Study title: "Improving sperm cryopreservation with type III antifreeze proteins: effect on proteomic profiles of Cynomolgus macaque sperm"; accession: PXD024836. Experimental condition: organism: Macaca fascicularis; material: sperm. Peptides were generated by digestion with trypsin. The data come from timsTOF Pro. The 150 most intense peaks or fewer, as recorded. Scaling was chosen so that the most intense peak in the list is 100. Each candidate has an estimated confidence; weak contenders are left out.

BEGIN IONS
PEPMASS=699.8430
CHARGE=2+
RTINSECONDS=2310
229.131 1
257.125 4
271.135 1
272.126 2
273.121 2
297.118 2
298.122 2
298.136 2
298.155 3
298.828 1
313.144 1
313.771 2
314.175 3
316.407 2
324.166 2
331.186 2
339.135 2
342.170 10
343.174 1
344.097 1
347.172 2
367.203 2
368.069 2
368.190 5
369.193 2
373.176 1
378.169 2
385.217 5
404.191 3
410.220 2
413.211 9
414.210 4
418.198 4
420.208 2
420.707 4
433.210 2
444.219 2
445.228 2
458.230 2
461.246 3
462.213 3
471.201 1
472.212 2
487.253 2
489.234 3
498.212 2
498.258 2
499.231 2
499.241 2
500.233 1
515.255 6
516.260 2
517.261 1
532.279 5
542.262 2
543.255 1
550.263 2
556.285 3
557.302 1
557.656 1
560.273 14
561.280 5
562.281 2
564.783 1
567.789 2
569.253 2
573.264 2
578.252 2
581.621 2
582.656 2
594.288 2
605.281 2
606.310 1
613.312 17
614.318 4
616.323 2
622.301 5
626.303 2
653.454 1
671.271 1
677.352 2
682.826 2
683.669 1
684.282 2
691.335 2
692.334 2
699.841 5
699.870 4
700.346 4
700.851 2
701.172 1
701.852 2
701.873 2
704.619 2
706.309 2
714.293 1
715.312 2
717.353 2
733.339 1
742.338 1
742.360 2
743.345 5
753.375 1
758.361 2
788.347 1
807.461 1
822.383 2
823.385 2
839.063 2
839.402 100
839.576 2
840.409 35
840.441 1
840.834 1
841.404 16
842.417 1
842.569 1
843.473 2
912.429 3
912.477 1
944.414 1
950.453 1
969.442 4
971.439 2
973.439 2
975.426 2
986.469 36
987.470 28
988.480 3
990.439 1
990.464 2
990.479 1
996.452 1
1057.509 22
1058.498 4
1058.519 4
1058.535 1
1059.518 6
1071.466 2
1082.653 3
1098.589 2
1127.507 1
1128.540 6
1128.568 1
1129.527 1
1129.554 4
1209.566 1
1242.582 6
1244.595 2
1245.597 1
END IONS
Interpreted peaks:
- 556.29: y(4)
- 613.31: y(5) +G
- 742.36: y(6) +E
- 839.40: y(7) +P
- 420.21: y(7)^2+
- 986.47: y(8) +F
- 1057.51: y(9) +A
- 1128.54: y(10) +A
- 564.78: y(10)^2+
- 1242.58: y(11) +N
- 271.14: b(3) +GVN
- 342.17: b(4) +A
- 413.21: b(5) +A
- 560.27: b(6) +F
- 990.46: b(10)
- 1127.51: b(11) +H
- 822.38: y(7)-NH3
- 969.44: y(8)-NH3
- 324.17: b(4)-H2O
- 542.26: b(6)-H2O
- 543.26: b(6)-NH3
- 973.44: b(10)-NH3
- 314.18: a(4)
- 385.22: a(5)
- 532.28: a(6)
- 691.34: parent-NH3^2+
- 699.84: parent^2+
- 404.19: internal NAAF
- 343.17: b(4) isotope
- 561.28: b(6) isotope
- 562.28: b(6) 2nd isotope
- 614.32: y(5) isotope
- 700.35: parent^2+ isotope
- 700.85: parent^2+ 2nd isotope
- 823.39: y(7)-NH3 isotope
- 840.41: y(7) isotope
- 987.47: y(8) isotope
- 988.48: y(8) 2nd isotope
- 1058.52: y(9) isotope
Call: GVNAAFPEGFHPR
Probability: 0.99
Modified residues: none
Calculated mass: 1397.6840 Da
Matched intensity: 60%
Bonds covered: 10 of 12
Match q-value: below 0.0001
Precursor neutral mass: 1397.671 Da
Specificity: one end was not made by the enzyme
Stretches of unproven order: G1-V2, P12-R13